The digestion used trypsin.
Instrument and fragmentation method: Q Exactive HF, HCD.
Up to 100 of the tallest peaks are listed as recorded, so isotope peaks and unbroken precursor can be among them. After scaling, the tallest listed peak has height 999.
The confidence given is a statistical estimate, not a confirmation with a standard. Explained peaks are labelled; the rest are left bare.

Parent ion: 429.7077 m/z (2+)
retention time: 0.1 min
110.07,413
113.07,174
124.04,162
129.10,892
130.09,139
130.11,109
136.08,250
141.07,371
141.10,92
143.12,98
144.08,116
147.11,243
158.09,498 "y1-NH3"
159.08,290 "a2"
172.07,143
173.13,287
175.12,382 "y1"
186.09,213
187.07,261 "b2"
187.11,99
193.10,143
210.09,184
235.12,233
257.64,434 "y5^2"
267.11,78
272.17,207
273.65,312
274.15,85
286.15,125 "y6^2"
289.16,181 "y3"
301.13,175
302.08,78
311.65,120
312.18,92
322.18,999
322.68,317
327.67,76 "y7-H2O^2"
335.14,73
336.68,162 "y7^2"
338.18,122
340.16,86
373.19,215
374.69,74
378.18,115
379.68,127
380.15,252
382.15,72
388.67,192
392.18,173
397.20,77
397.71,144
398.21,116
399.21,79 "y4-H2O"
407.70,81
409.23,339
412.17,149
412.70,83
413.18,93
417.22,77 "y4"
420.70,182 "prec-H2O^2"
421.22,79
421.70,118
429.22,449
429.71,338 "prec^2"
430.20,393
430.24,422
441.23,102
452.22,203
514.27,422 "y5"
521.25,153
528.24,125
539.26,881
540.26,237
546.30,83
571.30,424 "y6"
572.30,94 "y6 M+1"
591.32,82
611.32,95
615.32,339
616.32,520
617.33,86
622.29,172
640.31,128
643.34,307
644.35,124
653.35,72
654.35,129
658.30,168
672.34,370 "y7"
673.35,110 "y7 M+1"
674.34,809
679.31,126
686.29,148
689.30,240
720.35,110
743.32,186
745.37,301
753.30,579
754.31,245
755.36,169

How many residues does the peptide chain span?
Residue count: 9.

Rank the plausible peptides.
1. GETGPQGGR [near certain, 99%]

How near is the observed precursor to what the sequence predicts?
Error +2.0 ppm vs. calculated m/z 429.7068.

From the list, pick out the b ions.
b2.